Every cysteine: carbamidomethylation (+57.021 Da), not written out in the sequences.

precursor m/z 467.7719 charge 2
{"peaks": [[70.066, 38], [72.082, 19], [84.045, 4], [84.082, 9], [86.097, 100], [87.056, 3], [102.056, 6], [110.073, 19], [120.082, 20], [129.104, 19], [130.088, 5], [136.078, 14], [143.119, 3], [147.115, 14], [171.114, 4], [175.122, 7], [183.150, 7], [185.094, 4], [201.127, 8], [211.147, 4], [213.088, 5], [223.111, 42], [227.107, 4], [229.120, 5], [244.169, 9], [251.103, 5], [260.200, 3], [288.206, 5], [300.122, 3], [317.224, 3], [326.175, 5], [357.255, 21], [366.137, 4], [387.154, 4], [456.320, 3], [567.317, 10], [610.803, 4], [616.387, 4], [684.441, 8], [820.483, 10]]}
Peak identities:
imm(P) 70.066
imm(V) 72.082
imm(K-NH3) 84.082
imm(L/I) 86.097
y1-H2O 129.104
y1-NH3 130.088
imm(Y) 136.078
y1 147.115
PL-CO internal 183.150
DL-CO internal 201.127
PL internal 211.147
a2 223.111
DL internal 229.120
b2 251.103
y2 260.200
y3 357.255
b3 366.137
y4 456.320
y6 684.441
Leading candidate: SYDLVPLK
Confidence: high
Close rivals: none close
Calculated mass: 933.5171 Da; Precursor error: +12.9 ppm; Intensity explained: 71%; Bond coverage: 6 of 7; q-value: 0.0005; Precursor neutral mass: 933.529 Da; Residues whose order the peaks leave open: S1-Y2

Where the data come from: Biological source: Homo sapiens. Conditions of this sample: strain: HK-2; material: cells. Proteins were cut into peptides with trypsin. Run on Q Exactive, fragmented with HCD.